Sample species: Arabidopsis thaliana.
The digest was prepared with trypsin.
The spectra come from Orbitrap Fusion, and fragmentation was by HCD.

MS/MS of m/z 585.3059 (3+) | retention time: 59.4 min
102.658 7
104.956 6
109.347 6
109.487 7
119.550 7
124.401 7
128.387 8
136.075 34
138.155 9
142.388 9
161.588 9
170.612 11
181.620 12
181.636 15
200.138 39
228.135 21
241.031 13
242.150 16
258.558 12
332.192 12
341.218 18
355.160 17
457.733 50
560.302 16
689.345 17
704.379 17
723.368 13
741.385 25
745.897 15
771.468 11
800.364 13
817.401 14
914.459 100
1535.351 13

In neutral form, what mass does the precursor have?
Computed: 1752.896 Da. Method: (m/z − 1.00728) × 3.

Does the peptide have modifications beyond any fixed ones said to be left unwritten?
No, nothing to report.

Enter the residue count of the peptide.
Residue count: 16.

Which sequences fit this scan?
NLIQGNTVPQEVEQGK [99%]

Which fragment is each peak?
914.459,y8
457.733,y8^2
200.138,a2
741.385,b7
228.135,b2
341.218,b3
355.160,internal PQE
689.345,y6
560.302,y5
242.150,internal IQ
817.401,y7
800.364,y7-NH3
723.368,b7-H2O
332.192,y3

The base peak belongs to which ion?
m/z 914.459 is identified as y8, representing the last 8 residues (PQEVEQGK), charge 1+.